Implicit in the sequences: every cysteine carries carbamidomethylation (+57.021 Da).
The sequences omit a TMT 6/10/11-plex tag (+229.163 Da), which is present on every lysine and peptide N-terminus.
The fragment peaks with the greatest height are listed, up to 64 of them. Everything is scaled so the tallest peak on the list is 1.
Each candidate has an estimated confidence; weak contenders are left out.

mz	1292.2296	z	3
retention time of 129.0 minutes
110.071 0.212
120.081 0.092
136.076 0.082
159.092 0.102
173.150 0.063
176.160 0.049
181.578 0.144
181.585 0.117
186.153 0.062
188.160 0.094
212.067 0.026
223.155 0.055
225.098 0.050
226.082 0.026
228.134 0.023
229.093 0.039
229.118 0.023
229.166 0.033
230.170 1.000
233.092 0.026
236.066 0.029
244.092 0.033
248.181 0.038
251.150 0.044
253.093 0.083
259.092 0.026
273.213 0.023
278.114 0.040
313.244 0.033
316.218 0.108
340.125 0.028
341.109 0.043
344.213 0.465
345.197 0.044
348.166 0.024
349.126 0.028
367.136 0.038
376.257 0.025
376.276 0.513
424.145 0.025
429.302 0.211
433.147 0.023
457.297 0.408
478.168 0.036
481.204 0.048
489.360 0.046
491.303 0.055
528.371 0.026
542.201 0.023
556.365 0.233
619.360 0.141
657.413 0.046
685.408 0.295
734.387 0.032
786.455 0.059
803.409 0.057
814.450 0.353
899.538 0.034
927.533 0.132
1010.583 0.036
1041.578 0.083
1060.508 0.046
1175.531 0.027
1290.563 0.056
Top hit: NIVEELNNEM[Oxidation]DFWQNDHIDDEQS[Phospho]DQDK
ID confidence: 98%
Other contenders: none
Formula: C154[13C]8H243N40[15N]2O64PS; Calculated monoisotopic mass: 3873.6719 Da; Intensity explained: 81%; Cleavages seen: 11 of 26; Species: Plasmodium falciparum; Precursor neutral mass: 3873.667 Da; Order not fixed by the main ion series: N8-S23
Peak identities:
110.071: imm. H
120.081: imm. F
159.092: imm. W
223.155: internal HI-CO
225.098: internal DH-CO
226.082: internal NE-H2O
228.134: internal LN
229.093: internal NN
229.118: internal VE
230.170: intact tag
244.092: internal NE
251.150: internal HI
253.093: internal DH
259.092: internal EE
316.218: a_1
344.213: b_1
367.136: internal NDH
376.276: y_1
429.302: a_2
457.297: b_2
481.204: internal DHID
491.303: y_2
528.371: a_3
556.365: b_3
619.360: y_3
657.413: a_4
685.408: b_4
734.387: y_4
786.455: a_5
803.409: y_5-H3PO4
814.450: b_5
899.538: a_6
927.533: b_6
1041.578: b_7
1060.508: y_7-H3PO4
1175.531: y_8-H3PO4
1290.563: y_9-H3PO4

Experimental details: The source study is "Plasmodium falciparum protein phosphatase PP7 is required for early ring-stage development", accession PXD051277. This sample is of Plasmodium falciparum 3D7 origin. Experimental condition: strain: 3D7 DiCre PP7-HA:loxP; material: schizonts (saponin-lysed parasite pellet); medium: RPMI 1640 with Albumax II in human erythrocytes; extract: SMOAC phosphopeptide enrichment, basic reversed-phase fractionation; tmt channels: vehicle (DMSO) vs rapamycin-induced PP7 disruption, 5 each; fraction: fraction 4. The digesting enzyme was trypsin. The mass spectrometer used was Orbitrap Eclipse, with HCD as the fragmentation method.